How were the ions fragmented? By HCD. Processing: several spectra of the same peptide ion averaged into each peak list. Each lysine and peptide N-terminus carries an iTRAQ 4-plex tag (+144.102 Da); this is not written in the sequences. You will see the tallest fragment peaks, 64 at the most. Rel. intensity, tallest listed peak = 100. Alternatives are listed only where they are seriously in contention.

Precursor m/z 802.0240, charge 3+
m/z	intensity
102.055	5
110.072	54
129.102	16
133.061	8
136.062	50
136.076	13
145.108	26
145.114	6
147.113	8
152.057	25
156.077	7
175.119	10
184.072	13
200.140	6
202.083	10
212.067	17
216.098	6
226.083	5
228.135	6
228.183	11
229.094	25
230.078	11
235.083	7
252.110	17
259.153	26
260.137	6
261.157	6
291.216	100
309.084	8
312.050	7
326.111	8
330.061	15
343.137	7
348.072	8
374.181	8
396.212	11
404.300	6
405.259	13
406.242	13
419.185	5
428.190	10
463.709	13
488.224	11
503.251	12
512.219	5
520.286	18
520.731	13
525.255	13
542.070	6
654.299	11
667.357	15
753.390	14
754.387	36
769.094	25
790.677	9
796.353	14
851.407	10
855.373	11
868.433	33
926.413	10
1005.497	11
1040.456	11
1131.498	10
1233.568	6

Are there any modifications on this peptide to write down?
No, nothing to report.

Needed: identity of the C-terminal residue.
It is lysine (K).

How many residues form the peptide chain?
It contains 18 residues.

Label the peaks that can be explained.
291.216  y1
110.072  imm. H
754.387  y5
868.433  y6
145.108  whole tag
259.153  b1
229.094  internal-NN
520.286  y3
252.110  internal-NH
667.357  y4
796.353  p-NH3 3+
520.731  b8 2+
406.242  y2
525.255  b3
184.072  internal-SN-H2O
463.709  b7 2+
503.251  y7 2+
1005.497  y7
654.299  b4
230.078  internal-ND
855.373  b6
1040.456  b8
396.212  b2
428.190  b6 2+
202.083  internal-SN
926.413  b7
851.407  y6-NH3
1233.568  y9
512.219  b8-NH3 2+
102.055  imm. E
419.185  b6-H2O 2+

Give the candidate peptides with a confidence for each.
NHEESNANMNNHNSFNDK, very high, 99%

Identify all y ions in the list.
y1, y2, y3, y4, y5, y6, y7 and y9.

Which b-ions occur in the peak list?
b1, b2, b3, b4, b6, b7 and b8.

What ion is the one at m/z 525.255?
Peak at m/z 525.255, assigned b3: the first 3 residues (NHE), charge 1+.